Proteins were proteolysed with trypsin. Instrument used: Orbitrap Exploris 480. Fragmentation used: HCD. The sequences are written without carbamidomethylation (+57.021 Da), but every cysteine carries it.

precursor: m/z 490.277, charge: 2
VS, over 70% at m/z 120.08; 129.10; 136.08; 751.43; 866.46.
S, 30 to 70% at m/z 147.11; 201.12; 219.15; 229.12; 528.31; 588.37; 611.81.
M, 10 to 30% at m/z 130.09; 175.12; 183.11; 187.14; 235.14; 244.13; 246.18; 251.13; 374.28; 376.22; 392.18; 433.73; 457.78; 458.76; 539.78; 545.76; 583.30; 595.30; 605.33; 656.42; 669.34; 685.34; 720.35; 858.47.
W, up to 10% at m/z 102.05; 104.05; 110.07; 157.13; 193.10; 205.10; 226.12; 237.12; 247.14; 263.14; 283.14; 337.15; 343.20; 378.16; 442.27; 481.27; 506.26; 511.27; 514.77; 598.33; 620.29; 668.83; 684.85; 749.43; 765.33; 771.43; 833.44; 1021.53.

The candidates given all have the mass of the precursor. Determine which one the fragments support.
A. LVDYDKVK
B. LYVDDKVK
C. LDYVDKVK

It is C, LDYVDKVK. Per candidate, the matched b and y ions number 6 for A, 7 for B and 11 for C.

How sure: 99%
Annotated peaks: 751.43 y6, 136.08 imm. Y, 866.46 y7, 129.10 y1-H2O, 229.12 b2, 147.11 y1, 201.12 a2, 588.37 y5, 376.22 y6^2, 130.09 y1-NH3, 246.18 y2, 244.13 DK internal, 433.73 y7^2, 374.28 y3, 235.14 YV-CO internal, 392.18 b3, 343.20 VDK internal, 481.27 precursor-H2O^2, 833.44 b7, 378.16 DYV internal, 506.26 YVDK internal, 263.14 YV internal, 442.27 VDKV internal